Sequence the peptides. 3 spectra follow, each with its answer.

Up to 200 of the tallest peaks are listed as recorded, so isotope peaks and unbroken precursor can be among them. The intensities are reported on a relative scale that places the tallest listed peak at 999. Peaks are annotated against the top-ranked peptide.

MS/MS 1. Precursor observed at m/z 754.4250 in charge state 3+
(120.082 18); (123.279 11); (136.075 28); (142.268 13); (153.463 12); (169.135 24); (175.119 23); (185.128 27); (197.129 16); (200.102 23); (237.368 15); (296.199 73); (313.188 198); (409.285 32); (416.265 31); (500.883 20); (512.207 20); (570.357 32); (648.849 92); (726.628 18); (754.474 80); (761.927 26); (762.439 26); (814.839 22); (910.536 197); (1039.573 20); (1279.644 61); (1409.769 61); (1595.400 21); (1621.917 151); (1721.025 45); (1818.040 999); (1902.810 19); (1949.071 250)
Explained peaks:
  175.12 y1 +R
  416.27 y4 +AAV
  648.85 y11^2
  1409.77 y12 +I
  761.93 y13^2 +L
  1621.92 y14 +V
  1818.04 y16 +PV
  1949.07 y17 +M
  185.13 b2 +IA
  313.19 b3 +Q
  1279.64 y11-17
  169.14 internal PV-28
  197.13 internal PV
  200.10 internal AQ
  296.20 internal PVV
  409.29 internal PVVL
  120.08 imm. F
Proposed sequence: IAQMPVVLIPIHFDRDAAVR, probability 90%
Mods: none
Share of listed intensity explained: 78%
Bond coverage: 9 of 19

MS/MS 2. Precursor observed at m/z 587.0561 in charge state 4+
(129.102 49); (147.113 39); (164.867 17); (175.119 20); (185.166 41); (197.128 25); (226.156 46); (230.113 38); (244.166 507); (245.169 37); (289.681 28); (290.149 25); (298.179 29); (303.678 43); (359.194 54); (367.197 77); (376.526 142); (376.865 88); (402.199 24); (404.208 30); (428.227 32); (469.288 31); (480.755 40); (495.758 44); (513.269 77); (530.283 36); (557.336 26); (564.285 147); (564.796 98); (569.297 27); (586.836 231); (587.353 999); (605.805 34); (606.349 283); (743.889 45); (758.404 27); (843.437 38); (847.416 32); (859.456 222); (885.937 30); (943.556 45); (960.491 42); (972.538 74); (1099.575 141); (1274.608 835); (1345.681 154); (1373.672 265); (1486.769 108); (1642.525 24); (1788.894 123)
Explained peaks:
  147.11 y1 +K
  244.17 y2 +P
  359.19 y3 +D
  557.34 y5 +VV
  758.40 y7 +SN
  859.46 y8 +T
  972.54 y9 +I
  469.29 b4
  606.35 b5 +H
  303.68 b5^2
  495.76 b9^2
  564.29 b10^2 +H
  376.53 b10^3
  1274.61 b11 +M(+15.99)
  1373.67 b12 +V
  1486.77 b13 +I
  743.89 b13^2
  1788.89 b16 +TSN
  129.10 y1-18
  226.16 y2-18
  885.94 b16-18^2
  1345.68 a12
  402.20 internal TSNV
  245.17 y2 13C
Proposed sequence: RAQLHPETGHM(+15.99)VITSNVVDPK, probability 99%
Mods: oxidation on M11
Share of listed intensity explained: 59%
Bond coverage: 12 of 20

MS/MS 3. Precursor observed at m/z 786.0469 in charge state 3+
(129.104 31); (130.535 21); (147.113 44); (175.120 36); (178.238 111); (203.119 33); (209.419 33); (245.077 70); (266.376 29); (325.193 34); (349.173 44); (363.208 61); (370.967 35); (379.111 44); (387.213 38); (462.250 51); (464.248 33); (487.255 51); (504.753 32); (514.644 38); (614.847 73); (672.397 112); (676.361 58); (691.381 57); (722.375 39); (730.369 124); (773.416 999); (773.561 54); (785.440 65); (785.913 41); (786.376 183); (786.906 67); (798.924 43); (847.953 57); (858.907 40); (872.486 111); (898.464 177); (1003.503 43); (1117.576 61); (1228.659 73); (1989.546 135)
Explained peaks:
  175.12 y1 +R
  676.36 y6
  773.42 y7 +P
  387.21 y7^2
  872.49 y8 +V
  1117.58 y10 +NM
  798.92 y15^2
  464.25 internal PPPAT
Proposed sequence: GC(+57.02)SEAASPPPATLNMVPSETALR, probability 90%
Mods: carbamidomethylation on C2
Share of listed intensity explained: 40%
Bond coverage: 6 of 22

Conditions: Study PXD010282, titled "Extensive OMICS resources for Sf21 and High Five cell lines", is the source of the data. Organisms in this study: Spodoptera frugiperda and Trichoplusia ni. Proteins were subjected to digestion with trypsin. The software merged each recognised isotope cluster into one peak at charge 1.